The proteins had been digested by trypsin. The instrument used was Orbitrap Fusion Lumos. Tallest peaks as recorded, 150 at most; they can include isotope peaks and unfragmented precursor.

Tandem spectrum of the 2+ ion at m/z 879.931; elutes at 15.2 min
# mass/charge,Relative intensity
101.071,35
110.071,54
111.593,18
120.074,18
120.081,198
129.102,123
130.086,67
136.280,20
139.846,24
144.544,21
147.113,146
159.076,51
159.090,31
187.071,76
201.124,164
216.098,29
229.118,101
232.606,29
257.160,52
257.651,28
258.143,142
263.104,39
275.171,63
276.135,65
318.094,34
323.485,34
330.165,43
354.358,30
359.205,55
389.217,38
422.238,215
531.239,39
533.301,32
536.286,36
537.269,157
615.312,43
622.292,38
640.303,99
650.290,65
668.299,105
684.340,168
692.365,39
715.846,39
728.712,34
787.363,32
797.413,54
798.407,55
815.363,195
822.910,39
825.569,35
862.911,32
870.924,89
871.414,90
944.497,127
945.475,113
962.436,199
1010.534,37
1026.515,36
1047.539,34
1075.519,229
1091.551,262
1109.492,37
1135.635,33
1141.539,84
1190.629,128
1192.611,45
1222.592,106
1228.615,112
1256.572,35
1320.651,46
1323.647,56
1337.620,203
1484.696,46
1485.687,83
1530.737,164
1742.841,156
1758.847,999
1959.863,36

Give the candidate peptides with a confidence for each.
1. DLTNSHFFLFDFQK - 99%

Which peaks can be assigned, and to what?
mz,ion
1758.85,p
1091.55,y8
1075.52,b9
422.24,y3
1337.62,b11
962.44,b8
120.08,imm(F)
815.36,b7
684.34,y5
201.12,a2
1530.74,y12
537.27,y4
147.11,y1
258.14,y2-17
944.50,y7
129.10,y1-18
1228.62,y9
1222.59,b10
668.30,b6
229.12,b2
640.30,a6
871.41,p-17^2+
870.92,p-18^2+
130.09,y1-17
276.14,internal FQ
650.29,b6-18
275.17,y2
797.41,y6
110.07,imm(H)
257.16,y2-18
1484.70,b12
330.17,b3
531.24,b5
263.10,internal FD
101.07,imm(Q)
216.10,internal TN

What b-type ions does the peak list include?
b2, b3, b5, b6, b7, b8, b9, b10, b11 and b12.

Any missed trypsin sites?
None.

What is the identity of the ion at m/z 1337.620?
The identity of the m/z 1337.620 peak is b11: the first 11 residues (DLTNSHFFLFD), charge 1+.

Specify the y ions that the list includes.
y1, y2, y3, y4, y5, y6, y7, y8, y9 and y12.